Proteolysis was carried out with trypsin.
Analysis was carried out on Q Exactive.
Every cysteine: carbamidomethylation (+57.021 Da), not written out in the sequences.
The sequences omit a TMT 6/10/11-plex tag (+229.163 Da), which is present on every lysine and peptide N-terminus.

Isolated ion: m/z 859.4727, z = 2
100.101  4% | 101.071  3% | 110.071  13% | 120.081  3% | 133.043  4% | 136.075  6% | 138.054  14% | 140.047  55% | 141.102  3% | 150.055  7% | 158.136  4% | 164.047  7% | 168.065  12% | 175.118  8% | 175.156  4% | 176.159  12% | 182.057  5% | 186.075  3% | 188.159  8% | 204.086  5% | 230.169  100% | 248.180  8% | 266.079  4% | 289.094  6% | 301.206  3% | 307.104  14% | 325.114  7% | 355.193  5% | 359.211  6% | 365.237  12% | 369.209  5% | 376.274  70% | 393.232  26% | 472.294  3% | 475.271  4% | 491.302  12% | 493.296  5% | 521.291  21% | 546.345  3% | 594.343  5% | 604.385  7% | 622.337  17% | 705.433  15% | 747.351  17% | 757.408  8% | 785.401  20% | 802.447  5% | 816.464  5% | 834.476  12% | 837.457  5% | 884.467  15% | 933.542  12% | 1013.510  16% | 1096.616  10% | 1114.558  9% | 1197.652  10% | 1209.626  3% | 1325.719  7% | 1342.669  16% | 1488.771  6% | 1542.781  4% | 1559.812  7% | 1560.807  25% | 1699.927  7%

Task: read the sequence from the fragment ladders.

Precursor m/z 859.4727, charge 2+, neutral mass 1716.931 Da.

In the y series, reading runs from the C-terminus and begins at water plus a proton (19.018):
y1 376.274: +357.256 = K(+229.16)
y2 491.302: +115.028 = D
y3 604.385: +113.083 = L/I
y4 705.433: +101.048 = T
y5 834.476: +129.043 = E
y6 933.542: +99.066 = V
y8 1197.652: +264.110 = a gap that fits T + Y (order open)
y9 1325.719: +128.067 = Q
End of the y ladder to MH+: 392.22 = Y with the terminal +229.16

The b-ion series, read from the N-terminus, with a start of 1.007 (one proton):
b1 393.232: +392.225 = Y with the terminal +229.16
b2 521.291: +128.059 = Q
b3 622.337: +101.046 = T
b4 785.401: +163.064 = Y
b5 884.467: +99.066 = V
b6 1013.510: +129.043 = E
b7 1114.558: +101.048 = T
b9 1342.669: +228.111 = a gap that fits D + L/I, or E + V, or M + P (order open)
How far from the last b ion to MH+ minus water? 357.26 = K(+229.16)

YQTYVETLDK, calculated mass 1716.934 Da, is the peptide that was matched. Note that the steps do not separate L from I.

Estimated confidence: 0.99
Fragment annotation: [(230.169, "whole tag"), (376.274, "y1"), (393.232, "b1"), (521.291, "b2"), (785.401, "b4"), (622.337, "b3"), (1013.510, "b6"), (1342.669, "b9"), (884.467, "b5"), (705.433, "y4"), (365.237, "a1"), (834.476, "y5"), (933.542, "y6"), (491.302, "y2"), (1197.652, "y8"), (1114.558, "b7"), (757.408, "a4"), (604.385, "y3"), (1325.719, "y9"), (136.075, "immonium Y"), (493.296, "a2"), (594.343, "a3"), (816.464, "y5-H2O"), (101.071, "immonium Q"), (1209.626, "b8-H2O")]